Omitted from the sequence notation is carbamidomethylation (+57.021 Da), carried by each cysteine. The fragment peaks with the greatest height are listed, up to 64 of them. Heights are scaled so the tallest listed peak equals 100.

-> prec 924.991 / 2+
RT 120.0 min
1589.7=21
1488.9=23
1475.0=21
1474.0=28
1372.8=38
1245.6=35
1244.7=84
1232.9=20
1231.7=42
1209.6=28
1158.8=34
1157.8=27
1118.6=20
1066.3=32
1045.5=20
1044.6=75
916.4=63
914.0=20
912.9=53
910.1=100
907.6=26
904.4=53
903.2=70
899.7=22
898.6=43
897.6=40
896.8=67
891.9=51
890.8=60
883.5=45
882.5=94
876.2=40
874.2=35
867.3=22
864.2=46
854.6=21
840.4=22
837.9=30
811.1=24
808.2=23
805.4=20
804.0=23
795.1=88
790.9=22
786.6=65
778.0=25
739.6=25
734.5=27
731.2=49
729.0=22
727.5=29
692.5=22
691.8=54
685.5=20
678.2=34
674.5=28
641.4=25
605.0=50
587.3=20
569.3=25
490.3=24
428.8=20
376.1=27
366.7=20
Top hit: PYDTQSLQNALKETLK
Estimated confidence: 99%
Modified residues: none; Elemental formula: C81H133N21O28; Calculated monoisotopic mass: 1847.9629 Da; Explained intensity: 31%; Bonds covered: 11 of 15; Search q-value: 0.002; Measured neutral mass: 1847.967 Da; Specificity: one end was not made by the enzyme; Residues whose order the peaks leave open: P1-Y2, Q8-A10, L15-K16
Peak assignments: 795.1 (y14++) | 1244.7 (y11+) | 1044.6 (y9+) | 605.0 (b5+) | 731.2 (y6+) | 1231.7 (b11+) | 1372.8 (y12+) | 1245.6 (y11+ isotope) | 1474.0 (y13+) | 1157.8 (y10+) | 376.1 (b3+) | 490.3 (y4+) | 1488.9 (b13+) | 1475.0 (y13+ isotope) | 1589.7 (b14+) | 1118.6 (b10+) | 587.3 (b5-H2O+) | 805.4 (b7+) | 1232.9 (b11+ isotope) | 1045.5 (y9+ isotope)

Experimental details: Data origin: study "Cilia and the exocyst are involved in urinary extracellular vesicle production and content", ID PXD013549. Biological source: Canis lupus familiaris. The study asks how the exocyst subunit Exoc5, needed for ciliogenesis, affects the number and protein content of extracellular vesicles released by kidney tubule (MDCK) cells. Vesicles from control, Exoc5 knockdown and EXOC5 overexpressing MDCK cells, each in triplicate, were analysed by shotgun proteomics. Conditions of this sample: strain: MDCK; material: extracellular vesicles from conditioned medium; medium: MEM with 5% exosome-depleted FBS; extract: ultracentrifugation pellet, tryptic digest. Enzymatic digestion was performed using trypsin. Instrument: LTQ Orbitrap Elite. Low-resolution MS/MS; allow 0.5 m/z on fragment masses.